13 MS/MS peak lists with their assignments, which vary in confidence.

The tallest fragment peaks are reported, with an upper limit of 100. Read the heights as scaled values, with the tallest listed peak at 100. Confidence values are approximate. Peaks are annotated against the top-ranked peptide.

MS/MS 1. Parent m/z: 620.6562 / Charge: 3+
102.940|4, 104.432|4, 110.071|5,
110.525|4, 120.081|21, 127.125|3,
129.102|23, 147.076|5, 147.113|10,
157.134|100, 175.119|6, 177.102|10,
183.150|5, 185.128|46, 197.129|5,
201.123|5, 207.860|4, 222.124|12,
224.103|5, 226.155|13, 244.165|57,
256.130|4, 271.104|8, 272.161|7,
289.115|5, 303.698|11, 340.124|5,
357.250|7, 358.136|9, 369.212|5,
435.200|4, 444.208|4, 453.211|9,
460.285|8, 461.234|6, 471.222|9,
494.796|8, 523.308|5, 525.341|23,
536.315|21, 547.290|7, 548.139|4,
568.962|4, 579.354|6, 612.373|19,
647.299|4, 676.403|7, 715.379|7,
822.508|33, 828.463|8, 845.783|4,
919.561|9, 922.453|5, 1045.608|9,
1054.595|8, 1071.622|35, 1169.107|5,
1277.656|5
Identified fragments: 129.102 is y1-H2O; 147.113 is y1; 157.134 is a2; 185.128 is b2; 201.123 is int LS; 226.155 is y2-H2O; 244.165 is y2; 256.130 is int SPA; 272.161 is b3; 289.115 is int SSGG; 357.250 is y3; 369.212 is int LSPA; 460.285 is y9²⁺; 494.796 is y10-H3PO4²⁺; 525.341 is y5; 579.354 is int PLSPAL; 612.373 is y6; 822.508 is y8; 919.561 is y9
Best hit: ALSSGGSITS(+79.97)PPLSPALPK 0.85 or ALSSGGSIT(+79.97)SPPLSPALPK 0.05
The site of the modification is ambiguous.
Theoretical neutral mass: 1858.9441 Da
Precursor error: +1.4 ppm
Taxon: Homo sapiens

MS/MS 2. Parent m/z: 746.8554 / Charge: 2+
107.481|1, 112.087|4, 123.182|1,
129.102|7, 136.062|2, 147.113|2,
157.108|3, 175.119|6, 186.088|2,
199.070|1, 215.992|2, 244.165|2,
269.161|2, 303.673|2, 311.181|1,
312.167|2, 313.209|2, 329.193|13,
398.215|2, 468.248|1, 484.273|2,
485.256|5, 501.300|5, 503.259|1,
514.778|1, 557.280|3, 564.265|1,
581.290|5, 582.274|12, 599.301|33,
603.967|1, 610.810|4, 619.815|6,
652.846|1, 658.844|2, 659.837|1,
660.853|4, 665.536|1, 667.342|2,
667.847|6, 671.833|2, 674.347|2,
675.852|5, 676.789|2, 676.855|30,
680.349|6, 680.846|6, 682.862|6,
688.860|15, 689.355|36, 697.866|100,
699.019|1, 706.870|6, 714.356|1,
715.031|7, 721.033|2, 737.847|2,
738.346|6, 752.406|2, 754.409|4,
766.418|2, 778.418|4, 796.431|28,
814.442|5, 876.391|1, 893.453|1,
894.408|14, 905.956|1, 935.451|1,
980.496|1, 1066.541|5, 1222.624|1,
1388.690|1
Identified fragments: 112.087 is R-NH3 immonium; 157.108 is y1-H2O; 175.119 is y1; 311.181 is y3-H2O; 312.167 is y3-NH3; 313.209 is b2; 329.193 is y3; 398.215 is y4-H3PO4; 484.273 is b4; 581.290 is b5-H2O; 582.274 is b5-NH3; 599.301 is b5; 610.810 is b12-H3PO4²⁺; 619.815 is y12-H3PO4²⁺; 697.866 is prec-H3PO4²⁺; 737.847 is prec-H2O²⁺; 738.346 is prec-NH3²⁺; 796.431 is y8-H3PO4; 876.391 is y8-H2O; 893.453 is b8-NH3; 894.408 is y8; 980.496 is b9-NH3; 1066.541 is b10-H3PO4
Best hit: RRGNDPLTSS(+79.97)PGR 0.95
Theoretical neutral mass: 1491.6944 Da
Precursor error: +1.3 ppm
Taxon: Homo sapiens

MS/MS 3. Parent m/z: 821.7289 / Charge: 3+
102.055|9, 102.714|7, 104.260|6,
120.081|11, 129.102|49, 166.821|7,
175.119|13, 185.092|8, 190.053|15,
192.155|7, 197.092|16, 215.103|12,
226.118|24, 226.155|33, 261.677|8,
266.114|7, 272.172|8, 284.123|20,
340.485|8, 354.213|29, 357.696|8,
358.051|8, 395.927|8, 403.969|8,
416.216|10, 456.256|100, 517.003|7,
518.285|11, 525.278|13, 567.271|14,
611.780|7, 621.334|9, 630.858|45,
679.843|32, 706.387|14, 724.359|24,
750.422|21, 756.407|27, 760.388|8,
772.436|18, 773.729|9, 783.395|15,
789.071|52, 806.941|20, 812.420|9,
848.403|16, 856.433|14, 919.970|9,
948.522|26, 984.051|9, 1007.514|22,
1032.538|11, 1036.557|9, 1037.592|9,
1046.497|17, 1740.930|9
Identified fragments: 175.119 is y1; 185.092 is int SP; 197.092 is b2-H2O; 215.103 is b2; 226.118 is int PQ; 226.155 is int PK; 284.123 is b3-H2O; 354.213 is int PQK; 456.256 is y4; 518.285 is y10-H3PO4²⁺; 525.278 is y5-H3PO4; 567.271 is y10²⁺; 630.858 is y12-H3PO4²⁺; 679.843 is y12²⁺; 724.359 is b7-H3PO4; 750.422 is y7-H3PO4; 772.436 is y15-H3PO4²⁺; 789.071 is prec-H3PO4³⁺; 812.420 is y15-H2O²⁺; 848.403 is y7; 948.522 is y9-H3PO4; 1007.514 is b10-H3PO4; 1032.538 is y19-H3PO4²⁺; 1046.497 is y9
Best hit: (+42.01)-ATSPQKS(+79.97)PSVPKSPTPKS(+79.97)PPSR 0.85 or (+42.01)-ATS(+79.97)PQKSPSVPKSPTPKS(+79.97)PPSR 0.05
The site of the modification is ambiguous.
Theoretical neutral mass: 2462.1608 Da
Precursor error: +1.7 ppm
Taxon: Homo sapiens

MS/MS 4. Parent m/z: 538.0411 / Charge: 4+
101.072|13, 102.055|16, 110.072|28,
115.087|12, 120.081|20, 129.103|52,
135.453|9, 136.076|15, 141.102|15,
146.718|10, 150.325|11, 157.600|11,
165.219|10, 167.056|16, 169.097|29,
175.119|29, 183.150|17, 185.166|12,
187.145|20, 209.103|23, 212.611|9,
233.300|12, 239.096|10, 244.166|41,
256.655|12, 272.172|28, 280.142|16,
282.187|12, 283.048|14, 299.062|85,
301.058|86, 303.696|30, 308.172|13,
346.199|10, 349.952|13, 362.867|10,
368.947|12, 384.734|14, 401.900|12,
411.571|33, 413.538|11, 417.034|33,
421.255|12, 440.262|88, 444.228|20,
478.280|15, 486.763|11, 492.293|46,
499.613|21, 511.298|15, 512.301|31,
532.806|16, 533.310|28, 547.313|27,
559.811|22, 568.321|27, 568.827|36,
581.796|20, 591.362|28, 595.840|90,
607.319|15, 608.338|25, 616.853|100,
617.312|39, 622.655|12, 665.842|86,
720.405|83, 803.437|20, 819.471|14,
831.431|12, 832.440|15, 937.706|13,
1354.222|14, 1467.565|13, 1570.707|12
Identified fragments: 101.072 is Q immonium; 102.055 is E immonium; 110.072 is H immonium; 175.119 is y1; 185.166 is a2; 272.172 is y2; 280.142 is int AHA; 308.172 is int VAH; 384.734 is y6²⁺; 421.255 is b4; 444.228 is y11³⁺; 492.293 is b5; 532.806 is y9-H3PO4²⁺; 568.321 is y10-H3PO4²⁺; 568.827 is y10-H3PO4²⁺+i; 581.796 is y9²⁺; 591.362 is b6; 616.853 is y11-H3PO4²⁺; 617.312 is y10²⁺; 622.655 is y16³⁺; 665.842 is y11²⁺; 720.405 is b7; 819.471 is b8
Best hit: IVAHAVEVPAVQS(+79.97)PRRSPR 0.85 or IVAHAVEVPAVQSPRRS(+79.97)PR 0.10
The site of the modification is ambiguous.
Theoretical neutral mass: 2148.1317 Da
Precursor error: +1.7 ppm
Taxon: Homo sapiens

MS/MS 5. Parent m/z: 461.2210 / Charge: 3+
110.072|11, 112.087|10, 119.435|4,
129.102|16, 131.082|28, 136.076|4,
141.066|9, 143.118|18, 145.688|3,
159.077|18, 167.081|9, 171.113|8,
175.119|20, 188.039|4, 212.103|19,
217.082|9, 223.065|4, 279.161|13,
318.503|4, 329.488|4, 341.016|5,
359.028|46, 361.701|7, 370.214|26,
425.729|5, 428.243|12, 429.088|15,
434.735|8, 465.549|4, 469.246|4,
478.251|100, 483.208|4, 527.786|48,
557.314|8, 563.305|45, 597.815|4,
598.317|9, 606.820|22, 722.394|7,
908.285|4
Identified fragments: 112.087 is R-NH3 immonium; 131.082 is a2; 141.066 is b2-H2O; 143.118 is int AV-CO; 159.077 is b2; 171.113 is int AV; 175.119 is y1; 212.103 is b3-H2O; 217.082 is int SE; 279.161 is y4²⁺; 370.214 is y6-H3PO4²⁺; 434.735 is y7-H3PO4²⁺; 478.251 is y8-H3PO4²⁺; 527.786 is y9-H3PO4²⁺; 557.314 is y4; 563.305 is y10-H3PO4²⁺; 606.820 is y11-H3PO4²⁺
Best hit: ASAVSELS(+79.97)PRER 0.99
Theoretical neutral mass: 1380.6399 Da
Precursor error: +0.9 ppm
Taxon: Homo sapiens

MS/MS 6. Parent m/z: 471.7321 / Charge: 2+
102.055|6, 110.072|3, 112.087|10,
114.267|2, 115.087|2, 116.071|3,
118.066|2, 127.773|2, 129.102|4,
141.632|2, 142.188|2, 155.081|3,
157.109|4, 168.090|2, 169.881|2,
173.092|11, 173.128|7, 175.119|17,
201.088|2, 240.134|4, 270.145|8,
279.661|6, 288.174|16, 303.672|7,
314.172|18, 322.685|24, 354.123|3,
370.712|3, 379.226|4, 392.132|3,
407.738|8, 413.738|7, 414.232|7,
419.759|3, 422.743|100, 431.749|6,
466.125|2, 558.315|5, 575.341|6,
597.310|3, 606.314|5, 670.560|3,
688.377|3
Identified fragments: no assignments
Best hit: unidentified

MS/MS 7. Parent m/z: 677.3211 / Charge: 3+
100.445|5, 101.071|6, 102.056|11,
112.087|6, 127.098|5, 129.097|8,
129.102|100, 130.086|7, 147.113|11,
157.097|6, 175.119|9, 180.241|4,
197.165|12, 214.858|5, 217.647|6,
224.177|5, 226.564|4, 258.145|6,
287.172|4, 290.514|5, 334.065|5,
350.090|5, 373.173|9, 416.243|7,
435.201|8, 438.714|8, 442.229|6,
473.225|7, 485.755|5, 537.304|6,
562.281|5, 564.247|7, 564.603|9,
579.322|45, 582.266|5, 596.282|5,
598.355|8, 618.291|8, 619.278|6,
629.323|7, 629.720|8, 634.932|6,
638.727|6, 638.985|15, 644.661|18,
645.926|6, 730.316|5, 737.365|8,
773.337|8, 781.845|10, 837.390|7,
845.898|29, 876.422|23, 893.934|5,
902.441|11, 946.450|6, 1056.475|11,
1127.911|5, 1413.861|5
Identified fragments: 101.071 is Q immonium; 102.056 is E immonium; 129.102 is y1-H2O; 130.086 is y1-NH3; 147.113 is y1; 224.177 is b2-H2O; 258.145 is y2-NH3; 435.201 is y3; 438.714 is y7²⁺; 442.229 is int PSKE; 473.225 is y8-H3PO4²⁺; 485.755 is b8-NH3²⁺; 564.247 is y4; 644.661 is prec-H3PO4³⁺; 730.316 is int PSKEC(+57.02)Q; 781.845 is y13-H3PO4²⁺; 845.898 is y14-H3PO4²⁺; 876.422 is y7; 902.441 is y15-H3PO4²⁺
Best hit: KIKDTC(+57.02)IQS(+79.97)PSKEC(+57.02)QK 0.98
Theoretical neutral mass: 2028.9374 Da
Precursor error: +2.0 ppm
Taxon: Homo sapiens

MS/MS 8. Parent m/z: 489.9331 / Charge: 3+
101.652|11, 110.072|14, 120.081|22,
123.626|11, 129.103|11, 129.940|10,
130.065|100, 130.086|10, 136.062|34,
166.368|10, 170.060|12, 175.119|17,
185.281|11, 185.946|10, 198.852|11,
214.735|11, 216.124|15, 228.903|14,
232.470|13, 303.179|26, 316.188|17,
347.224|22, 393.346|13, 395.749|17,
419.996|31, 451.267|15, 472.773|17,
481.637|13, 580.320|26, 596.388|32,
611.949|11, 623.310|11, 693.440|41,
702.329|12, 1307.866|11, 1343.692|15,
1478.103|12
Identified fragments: no assignments
Best hit: none found

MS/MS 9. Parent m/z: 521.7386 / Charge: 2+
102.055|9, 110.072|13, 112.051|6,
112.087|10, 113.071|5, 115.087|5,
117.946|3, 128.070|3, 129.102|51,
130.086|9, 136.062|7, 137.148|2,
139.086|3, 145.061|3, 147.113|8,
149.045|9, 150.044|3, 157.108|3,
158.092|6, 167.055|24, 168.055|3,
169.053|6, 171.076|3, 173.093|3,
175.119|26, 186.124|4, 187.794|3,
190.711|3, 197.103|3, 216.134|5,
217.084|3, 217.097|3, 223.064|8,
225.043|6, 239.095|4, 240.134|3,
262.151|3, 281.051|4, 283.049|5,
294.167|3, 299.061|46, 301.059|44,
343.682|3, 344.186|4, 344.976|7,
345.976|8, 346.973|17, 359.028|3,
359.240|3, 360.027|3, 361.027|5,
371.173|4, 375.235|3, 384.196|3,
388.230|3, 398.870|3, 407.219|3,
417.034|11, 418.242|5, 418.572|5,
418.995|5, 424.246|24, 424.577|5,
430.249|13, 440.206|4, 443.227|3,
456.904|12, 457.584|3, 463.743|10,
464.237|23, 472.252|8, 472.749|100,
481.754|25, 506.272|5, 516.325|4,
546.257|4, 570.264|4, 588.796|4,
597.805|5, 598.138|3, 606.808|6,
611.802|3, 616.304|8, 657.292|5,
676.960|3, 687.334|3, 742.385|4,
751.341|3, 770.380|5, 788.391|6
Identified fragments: 102.055 is E immonium; 112.087 is R-NH3 immonium; 157.108 is y1-H2O; 158.092 is y1-NH3; 175.119 is y1; 344.186 is y6-H3PO4²⁺; 375.235 is y3; 472.749 is prec-H3PO4²⁺; 570.264 is b5-H3PO4; 657.292 is b6-H3PO4; 687.334 is y6-H3PO4; 770.380 is b7-H3PO4; 788.391 is y7-H3PO4
Best hit: RTNS(+79.97)ESLR 0.60 or RT(+79.97)NSESLR 0.30 or RTNSES(+79.97)LR 0.10
The site of the modification is ambiguous.
Taxon: Homo sapiens

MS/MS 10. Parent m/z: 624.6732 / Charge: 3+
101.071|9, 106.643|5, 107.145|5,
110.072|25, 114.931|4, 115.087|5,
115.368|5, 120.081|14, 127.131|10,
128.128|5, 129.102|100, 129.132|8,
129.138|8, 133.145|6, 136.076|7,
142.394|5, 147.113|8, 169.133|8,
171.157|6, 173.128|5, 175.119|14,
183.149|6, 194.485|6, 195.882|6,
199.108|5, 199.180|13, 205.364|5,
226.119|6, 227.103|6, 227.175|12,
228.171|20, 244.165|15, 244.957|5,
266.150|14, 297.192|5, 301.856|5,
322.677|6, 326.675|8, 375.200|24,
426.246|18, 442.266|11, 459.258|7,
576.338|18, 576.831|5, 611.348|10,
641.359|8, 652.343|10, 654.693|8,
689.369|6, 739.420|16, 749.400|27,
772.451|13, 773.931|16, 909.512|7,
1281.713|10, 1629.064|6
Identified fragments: no assignments
Best hit: unidentified

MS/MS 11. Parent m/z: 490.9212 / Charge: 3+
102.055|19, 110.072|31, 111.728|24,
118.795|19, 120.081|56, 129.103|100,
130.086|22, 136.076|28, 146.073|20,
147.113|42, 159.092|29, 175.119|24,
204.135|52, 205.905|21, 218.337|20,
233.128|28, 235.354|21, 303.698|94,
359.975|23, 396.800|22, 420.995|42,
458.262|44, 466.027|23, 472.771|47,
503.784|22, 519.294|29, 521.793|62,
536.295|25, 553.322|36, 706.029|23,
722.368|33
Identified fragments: no assignments
Best hit: unidentified

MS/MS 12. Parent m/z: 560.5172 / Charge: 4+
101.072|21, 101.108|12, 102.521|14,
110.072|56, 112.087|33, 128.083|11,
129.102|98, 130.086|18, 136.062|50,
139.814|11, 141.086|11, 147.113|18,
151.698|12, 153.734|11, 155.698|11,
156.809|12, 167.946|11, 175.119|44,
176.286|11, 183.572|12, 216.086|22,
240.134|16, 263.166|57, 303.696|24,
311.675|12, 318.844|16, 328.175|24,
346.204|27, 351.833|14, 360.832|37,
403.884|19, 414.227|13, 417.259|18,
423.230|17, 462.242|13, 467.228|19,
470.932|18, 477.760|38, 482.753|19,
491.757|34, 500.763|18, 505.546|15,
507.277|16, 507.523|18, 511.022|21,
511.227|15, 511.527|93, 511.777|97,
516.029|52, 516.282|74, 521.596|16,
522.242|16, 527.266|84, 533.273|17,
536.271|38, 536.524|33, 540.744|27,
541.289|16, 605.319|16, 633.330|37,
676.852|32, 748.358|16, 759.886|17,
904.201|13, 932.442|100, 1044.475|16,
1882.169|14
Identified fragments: no assignments
Best hit: no peptide assigned

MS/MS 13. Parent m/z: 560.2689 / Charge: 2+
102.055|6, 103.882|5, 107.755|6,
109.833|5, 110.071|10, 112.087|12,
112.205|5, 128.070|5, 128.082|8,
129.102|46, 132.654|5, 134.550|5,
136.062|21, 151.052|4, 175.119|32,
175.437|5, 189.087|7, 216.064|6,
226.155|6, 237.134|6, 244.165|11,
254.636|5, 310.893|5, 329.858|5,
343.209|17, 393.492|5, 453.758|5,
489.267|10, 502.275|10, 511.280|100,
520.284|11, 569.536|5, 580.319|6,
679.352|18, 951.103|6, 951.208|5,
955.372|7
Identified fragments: no assignments
Best hit: none found

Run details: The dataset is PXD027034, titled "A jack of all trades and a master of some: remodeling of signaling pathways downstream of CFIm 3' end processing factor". Source species: Homo sapiens. The spectra were recorded on Q Exactive HF.